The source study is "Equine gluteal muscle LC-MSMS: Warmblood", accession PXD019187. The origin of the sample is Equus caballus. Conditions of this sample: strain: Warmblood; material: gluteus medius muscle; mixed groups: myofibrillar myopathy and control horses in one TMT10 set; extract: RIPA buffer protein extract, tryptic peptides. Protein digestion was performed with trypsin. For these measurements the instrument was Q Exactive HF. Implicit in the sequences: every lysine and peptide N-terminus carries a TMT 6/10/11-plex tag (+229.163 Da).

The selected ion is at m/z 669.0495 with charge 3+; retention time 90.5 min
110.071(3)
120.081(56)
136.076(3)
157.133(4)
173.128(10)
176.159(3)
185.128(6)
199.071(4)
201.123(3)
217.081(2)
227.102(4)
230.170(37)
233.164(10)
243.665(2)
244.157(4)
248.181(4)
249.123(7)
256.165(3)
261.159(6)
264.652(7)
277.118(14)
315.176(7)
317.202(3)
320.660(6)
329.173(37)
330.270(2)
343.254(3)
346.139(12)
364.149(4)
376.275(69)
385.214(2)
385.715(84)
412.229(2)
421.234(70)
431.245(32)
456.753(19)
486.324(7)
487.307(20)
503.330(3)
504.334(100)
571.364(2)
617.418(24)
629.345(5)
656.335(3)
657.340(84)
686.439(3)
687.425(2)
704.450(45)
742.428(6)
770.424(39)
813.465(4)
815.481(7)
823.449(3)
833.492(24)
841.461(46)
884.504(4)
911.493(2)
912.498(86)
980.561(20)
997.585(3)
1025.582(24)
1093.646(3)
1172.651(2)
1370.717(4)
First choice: SNPELAALFESIQK - 50%; else SNPELAAIFESIQK - 50%
Leucine and isoleucine cannot be told apart here.
Explained peaks (top candidate):
376.275 y1
504.334 y2
617.418 y3
704.450 y4
833.492 y5
980.561 y6
1093.646 y7
317.202 b1
431.245 b2
657.340 b4
770.424 b5
841.461 b6
912.498 b7
1025.582 b8
1172.651 b9
486.324 y2-18
487.307 y2-17
244.157 y2-17(2+)
686.439 y4-18
687.425 y4-17
815.481 y5-18
823.449 b6-18
1370.717 b11-18
629.345 a4
742.428 a5
813.465 a6
884.504 a7
997.585 a8
157.133 internal LA-28
173.128 internal SI-28
185.128 internal LA
199.071 internal ES-18
201.123 internal SI
217.081 internal ES
227.102 internal PE
233.164 internal LF-28
249.123 internal FE-28
256.165 internal LAA
261.159 internal LF
277.118 internal FE
346.139 internal FES-18
364.149 internal FES
120.081 immonium F
230.170 whole tag